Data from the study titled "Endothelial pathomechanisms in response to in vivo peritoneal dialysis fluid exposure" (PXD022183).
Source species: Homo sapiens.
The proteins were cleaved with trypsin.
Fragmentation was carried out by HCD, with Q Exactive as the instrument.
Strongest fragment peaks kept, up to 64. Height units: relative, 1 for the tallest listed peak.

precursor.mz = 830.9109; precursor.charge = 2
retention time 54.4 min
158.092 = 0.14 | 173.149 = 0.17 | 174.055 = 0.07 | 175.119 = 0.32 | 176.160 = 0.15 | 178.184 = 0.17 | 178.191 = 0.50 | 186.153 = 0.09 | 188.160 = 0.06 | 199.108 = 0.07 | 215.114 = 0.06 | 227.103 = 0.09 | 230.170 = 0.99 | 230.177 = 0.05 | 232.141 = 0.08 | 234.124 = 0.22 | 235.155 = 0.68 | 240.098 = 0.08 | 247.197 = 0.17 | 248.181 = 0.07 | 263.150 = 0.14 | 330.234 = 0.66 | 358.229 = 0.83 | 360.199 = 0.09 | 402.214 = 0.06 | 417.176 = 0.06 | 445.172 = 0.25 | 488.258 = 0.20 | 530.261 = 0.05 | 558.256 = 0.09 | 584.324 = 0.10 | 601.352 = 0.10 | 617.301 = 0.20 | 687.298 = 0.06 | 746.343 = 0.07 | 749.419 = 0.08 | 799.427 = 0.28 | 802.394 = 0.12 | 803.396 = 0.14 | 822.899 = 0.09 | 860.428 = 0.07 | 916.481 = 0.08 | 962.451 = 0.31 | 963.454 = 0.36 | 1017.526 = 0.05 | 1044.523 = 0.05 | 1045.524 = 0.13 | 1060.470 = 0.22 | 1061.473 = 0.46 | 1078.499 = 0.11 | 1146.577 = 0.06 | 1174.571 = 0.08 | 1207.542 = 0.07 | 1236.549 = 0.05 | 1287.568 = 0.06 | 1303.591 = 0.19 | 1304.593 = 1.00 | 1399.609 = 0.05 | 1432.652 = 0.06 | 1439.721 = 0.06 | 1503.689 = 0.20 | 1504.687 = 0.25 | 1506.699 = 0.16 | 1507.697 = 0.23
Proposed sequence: [+229.1629]-QPEW[+31.9898]LEEQQGR (good, 90%)
PTMs: a TMT 6/10/11-plex tag on the N-terminus and dioxidation on W4
Theoretical neutral mass: 1659.8056 Da
Precursor error: +1.0 ppm
Intensity explained: 38%
Cleavages seen: 9 of 10
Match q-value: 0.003
Source protein: Nuclear mitotic apparatus protein 1 (NUMA1, Q14980)
Residues: 948-958
Taxon: Homo sapiens
Measured neutral mass: 1659.807 Da
Order taken from the database: P2-E3
Peak labels:
m/z 158.092: y1-NH3
m/z 175.119: y1
m/z 215.114: y2-NH3
m/z 230.170: whole tag
m/z 232.141: y2
m/z 330.234: a1
m/z 358.229: b1
m/z 360.199: y3
m/z 445.172: internal PEW[+31.9898]
m/z 488.258: y4
m/z 558.256: internal PEW[+31.9898]L
m/z 584.324: b3
m/z 617.301: y5
m/z 687.298: internal PEW[+31.9898]LE
m/z 746.343: y6
m/z 802.394: b4
m/z 1044.523: b6
m/z 1060.470: y8-NH3
m/z 1303.591: y10